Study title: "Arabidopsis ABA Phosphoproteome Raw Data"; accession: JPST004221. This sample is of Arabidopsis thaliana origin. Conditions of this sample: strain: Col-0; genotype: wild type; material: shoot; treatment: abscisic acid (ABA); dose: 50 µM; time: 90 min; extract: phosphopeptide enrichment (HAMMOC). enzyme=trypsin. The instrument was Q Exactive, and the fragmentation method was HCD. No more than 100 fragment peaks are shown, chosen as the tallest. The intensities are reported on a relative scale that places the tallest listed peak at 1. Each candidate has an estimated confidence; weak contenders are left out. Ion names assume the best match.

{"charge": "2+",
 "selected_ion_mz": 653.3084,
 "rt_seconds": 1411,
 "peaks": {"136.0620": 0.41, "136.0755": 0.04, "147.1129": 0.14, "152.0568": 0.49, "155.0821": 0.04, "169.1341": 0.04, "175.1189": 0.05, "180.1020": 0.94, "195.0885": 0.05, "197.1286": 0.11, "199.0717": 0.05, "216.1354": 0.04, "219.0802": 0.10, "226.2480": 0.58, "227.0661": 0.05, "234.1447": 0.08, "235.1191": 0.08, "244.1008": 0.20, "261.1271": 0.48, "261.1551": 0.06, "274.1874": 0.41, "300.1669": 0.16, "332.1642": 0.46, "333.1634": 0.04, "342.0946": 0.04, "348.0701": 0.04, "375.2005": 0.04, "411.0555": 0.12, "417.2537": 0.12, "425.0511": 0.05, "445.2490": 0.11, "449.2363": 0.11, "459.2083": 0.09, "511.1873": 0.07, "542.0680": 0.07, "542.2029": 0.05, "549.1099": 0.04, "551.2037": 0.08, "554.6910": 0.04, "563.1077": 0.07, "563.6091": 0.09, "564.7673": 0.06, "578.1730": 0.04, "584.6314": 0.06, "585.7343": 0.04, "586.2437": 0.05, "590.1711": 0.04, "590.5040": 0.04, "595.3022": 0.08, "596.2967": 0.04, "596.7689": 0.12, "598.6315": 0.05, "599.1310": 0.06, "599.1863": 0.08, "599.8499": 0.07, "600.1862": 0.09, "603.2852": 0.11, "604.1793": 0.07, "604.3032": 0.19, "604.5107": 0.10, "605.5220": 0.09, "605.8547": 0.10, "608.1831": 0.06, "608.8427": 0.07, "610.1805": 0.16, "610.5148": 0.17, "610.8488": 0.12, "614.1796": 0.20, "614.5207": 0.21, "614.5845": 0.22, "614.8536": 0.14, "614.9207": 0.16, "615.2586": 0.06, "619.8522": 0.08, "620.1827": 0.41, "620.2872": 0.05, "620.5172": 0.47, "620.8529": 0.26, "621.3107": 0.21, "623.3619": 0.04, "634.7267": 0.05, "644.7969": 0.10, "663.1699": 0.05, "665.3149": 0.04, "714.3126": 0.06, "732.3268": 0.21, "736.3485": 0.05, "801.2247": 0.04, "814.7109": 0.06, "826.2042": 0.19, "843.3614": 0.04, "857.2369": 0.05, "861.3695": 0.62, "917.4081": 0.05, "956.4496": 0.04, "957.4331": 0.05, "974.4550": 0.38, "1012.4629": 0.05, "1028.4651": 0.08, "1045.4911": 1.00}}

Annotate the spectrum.
147.1129 = y1; 197.1286 = b2-CH4SO; 261.1271 = b2; 261.1551 = y2; 332.1642 = b3; 375.2005 = y3; 417.2537 = a4; 445.2490 = b4; 564.7673 = y10-CH4SO++; 596.7689 = y10++; 603.2852 = y5; 621.3107 = parent-CH4SO++; 644.7969 = parent-NH3++; 714.3126 = y6-H2O; 732.3268 = y6; 843.3614 = y7-H2O; 861.3695 = y7; 956.4496 = y8-H2O; 957.4331 = y8-NH3; 974.4550 = y8; 1028.4651 = y9-NH3; 1045.4911 = y9

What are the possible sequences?
#1 IM[Oxidation]AIEENNNNK, 99%

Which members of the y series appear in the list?
y1, y2, y3, y5, y6, y7, y8, y9 and y10.